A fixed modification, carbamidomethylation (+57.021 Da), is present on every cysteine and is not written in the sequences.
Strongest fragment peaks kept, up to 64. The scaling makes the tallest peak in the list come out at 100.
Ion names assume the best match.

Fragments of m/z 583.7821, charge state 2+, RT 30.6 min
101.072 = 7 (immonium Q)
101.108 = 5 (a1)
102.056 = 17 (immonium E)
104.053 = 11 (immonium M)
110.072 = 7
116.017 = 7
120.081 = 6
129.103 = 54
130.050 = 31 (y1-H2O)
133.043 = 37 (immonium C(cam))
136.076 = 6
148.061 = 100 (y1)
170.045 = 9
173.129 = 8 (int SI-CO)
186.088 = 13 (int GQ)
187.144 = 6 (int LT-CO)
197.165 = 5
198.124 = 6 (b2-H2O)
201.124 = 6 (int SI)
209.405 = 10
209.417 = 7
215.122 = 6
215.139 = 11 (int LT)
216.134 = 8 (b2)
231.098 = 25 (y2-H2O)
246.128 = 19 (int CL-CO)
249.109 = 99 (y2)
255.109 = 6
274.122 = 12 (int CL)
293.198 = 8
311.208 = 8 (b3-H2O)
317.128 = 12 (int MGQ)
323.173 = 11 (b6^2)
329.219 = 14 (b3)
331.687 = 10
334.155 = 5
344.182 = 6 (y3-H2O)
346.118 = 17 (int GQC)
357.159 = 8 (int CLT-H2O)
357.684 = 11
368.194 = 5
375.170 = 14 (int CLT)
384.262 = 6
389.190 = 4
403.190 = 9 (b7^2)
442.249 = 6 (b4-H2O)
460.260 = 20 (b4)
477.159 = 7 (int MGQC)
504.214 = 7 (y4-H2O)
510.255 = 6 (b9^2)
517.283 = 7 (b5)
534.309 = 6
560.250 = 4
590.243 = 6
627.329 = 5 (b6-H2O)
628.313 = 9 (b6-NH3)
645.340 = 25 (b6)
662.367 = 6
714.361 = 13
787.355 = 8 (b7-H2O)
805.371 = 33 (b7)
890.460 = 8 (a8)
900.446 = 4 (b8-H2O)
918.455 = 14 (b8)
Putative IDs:
1. KSIMGQCLTE (secure, 99%)
PTMs: only the fixed ones; Error: +2.2 ppm; Explained intensity: 77%; Bond coverage: 8 of 9; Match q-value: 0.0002; Observed mass: 1165.550 Da; Order not shown by the fragments: K1-S2

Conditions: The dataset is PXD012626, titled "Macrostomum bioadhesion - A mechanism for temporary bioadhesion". The sample derives from Macrostomum lignano. Proteins were digested with Lys-N. MS/MS on Q Exactive, fragmentation by HCD.